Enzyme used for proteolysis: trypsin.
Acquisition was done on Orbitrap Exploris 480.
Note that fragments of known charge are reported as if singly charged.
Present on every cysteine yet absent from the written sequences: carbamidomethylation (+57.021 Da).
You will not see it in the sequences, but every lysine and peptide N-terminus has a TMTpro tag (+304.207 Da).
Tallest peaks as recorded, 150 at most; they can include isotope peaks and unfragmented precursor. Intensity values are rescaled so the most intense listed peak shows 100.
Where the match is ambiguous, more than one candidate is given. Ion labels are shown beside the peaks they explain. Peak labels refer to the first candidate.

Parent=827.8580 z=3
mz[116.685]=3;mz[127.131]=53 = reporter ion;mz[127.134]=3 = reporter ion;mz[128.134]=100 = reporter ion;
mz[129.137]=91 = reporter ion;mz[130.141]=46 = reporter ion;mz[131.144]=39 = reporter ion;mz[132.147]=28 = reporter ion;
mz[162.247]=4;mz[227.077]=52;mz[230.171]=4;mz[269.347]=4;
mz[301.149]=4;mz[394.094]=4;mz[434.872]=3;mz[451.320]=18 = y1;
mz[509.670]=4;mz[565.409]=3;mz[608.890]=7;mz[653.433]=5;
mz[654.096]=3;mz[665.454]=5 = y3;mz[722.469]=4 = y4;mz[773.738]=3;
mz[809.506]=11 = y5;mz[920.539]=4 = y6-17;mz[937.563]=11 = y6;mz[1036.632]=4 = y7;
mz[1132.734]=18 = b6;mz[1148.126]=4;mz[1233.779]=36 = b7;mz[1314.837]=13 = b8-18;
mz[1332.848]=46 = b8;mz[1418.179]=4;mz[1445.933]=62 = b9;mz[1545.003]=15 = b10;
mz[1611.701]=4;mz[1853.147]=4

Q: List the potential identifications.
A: GKGPIATVLVQSGTLK (prob. 99%)

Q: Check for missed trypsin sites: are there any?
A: 1 in total, after K2.

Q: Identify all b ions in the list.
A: b6, b7, b8, b9 and b10.

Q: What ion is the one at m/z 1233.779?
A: m/z 1233.779 corresponds to b7, i.e. the first 7 residues (GKGPIAT), charge 1+.

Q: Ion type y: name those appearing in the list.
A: y1, y3, y4, y5, y6 and y7.